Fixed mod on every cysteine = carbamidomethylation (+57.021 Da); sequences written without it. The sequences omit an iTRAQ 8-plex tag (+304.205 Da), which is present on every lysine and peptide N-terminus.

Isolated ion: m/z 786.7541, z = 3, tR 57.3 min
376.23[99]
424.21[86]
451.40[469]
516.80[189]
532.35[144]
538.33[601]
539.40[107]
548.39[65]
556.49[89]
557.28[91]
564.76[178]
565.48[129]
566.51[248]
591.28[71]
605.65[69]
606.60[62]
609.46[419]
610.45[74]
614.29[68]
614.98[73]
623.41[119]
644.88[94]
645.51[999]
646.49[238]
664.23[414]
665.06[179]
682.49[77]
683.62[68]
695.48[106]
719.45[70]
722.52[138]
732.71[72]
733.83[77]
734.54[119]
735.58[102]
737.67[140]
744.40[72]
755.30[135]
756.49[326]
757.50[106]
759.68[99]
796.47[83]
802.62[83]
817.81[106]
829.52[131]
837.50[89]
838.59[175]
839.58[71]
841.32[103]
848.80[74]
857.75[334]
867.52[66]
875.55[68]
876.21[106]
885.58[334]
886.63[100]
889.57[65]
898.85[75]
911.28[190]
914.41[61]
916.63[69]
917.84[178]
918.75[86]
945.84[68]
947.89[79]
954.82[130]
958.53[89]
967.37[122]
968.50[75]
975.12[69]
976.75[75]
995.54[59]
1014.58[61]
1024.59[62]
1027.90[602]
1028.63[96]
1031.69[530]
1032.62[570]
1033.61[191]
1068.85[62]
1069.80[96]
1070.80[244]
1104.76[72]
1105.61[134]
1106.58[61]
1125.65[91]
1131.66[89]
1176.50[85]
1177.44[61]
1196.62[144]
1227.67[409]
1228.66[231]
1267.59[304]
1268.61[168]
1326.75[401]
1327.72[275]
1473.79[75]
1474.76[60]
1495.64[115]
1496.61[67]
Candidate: NLLPSSDPVVM[Oxidation]EM[Oxidation]ASK, very strong, 99%
Precursor mass error: -1.2 ppm; Share of listed intensity explained: 53%; Backbone bonds with an ion: 13 of 15; Observed mass: 2357.240 Da
Explained peaks: 451.40 -> y1, 538.33 -> y2, 609.46 -> y3, 756.49 -> y4, 885.58 -> y5, 1032.62 -> y6, 1131.66 -> y7, 566.51 -> y7²⁺, 857.75 -> y13²⁺, 532.35 -> b2, 645.51 -> b3, 829.52 -> b5, 916.63 -> b6, 1031.69 -> b7, 564.76 -> b8²⁺, 1227.67 -> b9, 1326.75 -> b10, 1473.79 -> b11, 737.67 -> b11²⁺, 875.55 -> b13²⁺, 911.28 -> b14²⁺, 954.82 -> b15²⁺, 867.52 -> y5-H2O, 664.23 -> b10²⁺ or y9²⁺, 539.40 -> y2 isotope, 610.45 -> y3 isotope, 646.49 -> b3 isotope, 757.50 -> y4 isotope, 886.63 -> y5 isotope, 1033.61 -> y6 isotope, 1228.66 -> b9 isotope, 1474.76 -> b11 isotope

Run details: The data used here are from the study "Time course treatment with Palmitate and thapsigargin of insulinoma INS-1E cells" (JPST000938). Sample origin: Rattus rattus. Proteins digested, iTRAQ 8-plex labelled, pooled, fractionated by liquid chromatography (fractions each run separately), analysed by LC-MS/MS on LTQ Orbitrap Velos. Enzymatic digestion was performed using trypsin. Precursors were fragmented using CID; instrument: LTQ Orbitrap Velos. Fragment masses are of low resolution, good to about 0.5 m/z.